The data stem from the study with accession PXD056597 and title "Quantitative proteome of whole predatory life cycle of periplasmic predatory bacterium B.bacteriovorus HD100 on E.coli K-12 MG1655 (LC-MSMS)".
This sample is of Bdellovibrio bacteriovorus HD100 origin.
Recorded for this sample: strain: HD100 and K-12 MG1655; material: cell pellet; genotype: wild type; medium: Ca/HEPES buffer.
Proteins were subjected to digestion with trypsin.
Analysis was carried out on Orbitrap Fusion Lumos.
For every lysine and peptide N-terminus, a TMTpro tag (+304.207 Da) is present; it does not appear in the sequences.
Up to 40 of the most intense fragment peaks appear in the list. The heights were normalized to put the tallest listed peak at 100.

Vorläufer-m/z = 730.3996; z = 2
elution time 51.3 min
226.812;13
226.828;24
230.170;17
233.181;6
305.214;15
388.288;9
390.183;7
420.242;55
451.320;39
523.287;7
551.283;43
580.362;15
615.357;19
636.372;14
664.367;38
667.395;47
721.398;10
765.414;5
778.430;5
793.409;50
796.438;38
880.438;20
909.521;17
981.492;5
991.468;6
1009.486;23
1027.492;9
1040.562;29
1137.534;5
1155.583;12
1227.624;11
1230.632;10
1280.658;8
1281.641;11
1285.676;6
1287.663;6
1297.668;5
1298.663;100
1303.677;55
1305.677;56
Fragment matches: y1 = 451.320, y2 = 580.362, y3 = 667.395, y4 = 796.438, y5 = 909.521, y6 = 1040.562, b1 = 420.242, b2 = 551.283, b3 = 664.367, b4 = 793.409, b5 = 880.438, b6 = 1009.486, y4-18 = 778.430, b6-18 = 991.468, a2 = 523.287, a3 = 636.372, a4 = 765.414, a6 = 981.492, prec-18^2 = 721.398, cleaved tag = 305.214
Proposed sequence: DMIESEK - 99%
PTMs: only the fixed ones
Elemental formula: C50[13C]14H108N10[15N]4O21S
Theoretical neutral mass: 1458.7885 Da
Bond coverage: 6 of 6
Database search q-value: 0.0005
Source protein: Uncharacterized protein (Bd0498, Q6MQH0)
Position in protein: 245-251
Taxon: Bdellovibrio bacteriovorus
Precursor neutral mass: 1458.785 Da